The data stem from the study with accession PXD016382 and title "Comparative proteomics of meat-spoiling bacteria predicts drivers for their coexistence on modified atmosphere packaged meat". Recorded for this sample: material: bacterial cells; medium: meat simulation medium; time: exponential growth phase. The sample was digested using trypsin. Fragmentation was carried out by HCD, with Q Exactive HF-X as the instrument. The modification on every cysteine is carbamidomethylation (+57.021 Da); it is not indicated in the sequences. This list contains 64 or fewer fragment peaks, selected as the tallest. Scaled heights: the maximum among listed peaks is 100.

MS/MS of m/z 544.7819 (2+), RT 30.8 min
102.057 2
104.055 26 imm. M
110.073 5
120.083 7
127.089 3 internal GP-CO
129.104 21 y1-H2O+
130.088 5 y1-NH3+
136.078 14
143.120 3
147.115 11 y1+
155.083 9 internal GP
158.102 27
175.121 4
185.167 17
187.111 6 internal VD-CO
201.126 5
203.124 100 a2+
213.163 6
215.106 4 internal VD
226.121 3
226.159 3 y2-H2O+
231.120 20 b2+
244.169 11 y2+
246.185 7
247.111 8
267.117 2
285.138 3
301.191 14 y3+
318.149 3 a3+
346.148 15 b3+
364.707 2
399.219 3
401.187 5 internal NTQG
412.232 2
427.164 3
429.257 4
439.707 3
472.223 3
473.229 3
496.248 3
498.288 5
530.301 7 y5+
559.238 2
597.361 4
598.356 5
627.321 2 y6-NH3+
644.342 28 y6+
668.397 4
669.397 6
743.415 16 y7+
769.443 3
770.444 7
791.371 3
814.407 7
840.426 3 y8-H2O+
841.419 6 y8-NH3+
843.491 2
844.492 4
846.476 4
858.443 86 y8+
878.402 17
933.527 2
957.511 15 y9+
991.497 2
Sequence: MVDVNTQGPK - almost certain, 99%
Modified residues: none | Chemical formula: C45H77N13O16S | Calculated mass: 1087.5332 Da | Share of listed intensity explained: 66% | Bonds covered: 8 of 9 | Species: Carnobacterium divergens | Observed mass: 1087.549 Da